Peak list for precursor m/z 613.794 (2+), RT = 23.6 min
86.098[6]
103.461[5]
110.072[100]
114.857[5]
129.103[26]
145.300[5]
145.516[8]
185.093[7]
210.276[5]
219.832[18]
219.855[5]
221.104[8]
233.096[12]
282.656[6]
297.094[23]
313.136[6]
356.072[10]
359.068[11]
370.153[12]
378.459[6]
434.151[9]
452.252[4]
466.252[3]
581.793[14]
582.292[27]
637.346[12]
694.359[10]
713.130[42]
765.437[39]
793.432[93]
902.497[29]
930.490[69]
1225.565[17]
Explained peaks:
ion	m/z
y2	297.094
y3	434.151
b5	637.346
b6	694.359
b7	793.432
b8	930.490
y2-CH4SO	233.096
y3-CH4SO	370.153
a7	765.437
a8	902.497
precursor-CH4SO(2+)	581.793
immonium L/I	86.098
immonium H	110.072
Peptide call: ETIRHGVHM(ox)M
Match confidence: 0.70
Other possibilities: ETIRHGVHMM(ox) 0.20
Same sequence; the site is what is uncertain.
Source protein: Probable ATP-dependent RNA helicase DDX41 (DDX41, Q9UJV9); Location: 308-317; Measured neutral mass: 1225.573 Da

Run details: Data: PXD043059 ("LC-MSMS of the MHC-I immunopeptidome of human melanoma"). The sample originates from Homo sapiens. The sample: extract: MHC class I immunoprecipitated peptides. Take into account that no protease digestion was applied to these peptides. MS used: orbitrap.